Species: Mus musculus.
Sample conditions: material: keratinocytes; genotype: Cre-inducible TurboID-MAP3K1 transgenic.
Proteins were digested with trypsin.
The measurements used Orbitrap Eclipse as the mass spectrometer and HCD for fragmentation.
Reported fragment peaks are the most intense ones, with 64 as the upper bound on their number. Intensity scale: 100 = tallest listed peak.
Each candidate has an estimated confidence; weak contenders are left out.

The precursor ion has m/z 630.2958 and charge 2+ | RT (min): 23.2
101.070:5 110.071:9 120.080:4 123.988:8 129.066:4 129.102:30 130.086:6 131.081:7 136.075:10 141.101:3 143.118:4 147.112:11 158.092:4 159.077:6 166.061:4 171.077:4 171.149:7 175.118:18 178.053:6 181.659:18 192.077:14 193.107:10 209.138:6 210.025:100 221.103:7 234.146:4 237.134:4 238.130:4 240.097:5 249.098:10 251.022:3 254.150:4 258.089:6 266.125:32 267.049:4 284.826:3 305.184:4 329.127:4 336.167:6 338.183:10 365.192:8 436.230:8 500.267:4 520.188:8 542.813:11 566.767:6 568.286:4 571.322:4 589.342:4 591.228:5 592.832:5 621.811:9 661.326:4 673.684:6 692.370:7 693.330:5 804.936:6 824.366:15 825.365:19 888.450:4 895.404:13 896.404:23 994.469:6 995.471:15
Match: [Carbamidomethyl]-AHVAPC[Carbamidomethyl]FDASK [65%]; else AH[Carbamidomethyl]VAPC[Carbamidomethyl]FDASK [25%]
Measured neutral mass: 1258.577 Da
Annotation for the leading candidate: b2 = 266.125, y1-18 = 129.102, y7 = 824.366, y8 = 895.404, y1 = 147.112, immonium H = 110.071, b3 = 365.192, b4 = 436.230, internal-PC[Carbamidomethyl]FD = 520.188, y1-17 = 130.086, y9 = 994.469, a1 = 101.070, internal-PC[Carbamidomethyl]FDA = 591.228, immonium F = 120.080, a2 = 238.130, y2 = 234.146, b1 = 129.066, y3 = 305.184, internal-APC[Carbamidomethyl] = 329.127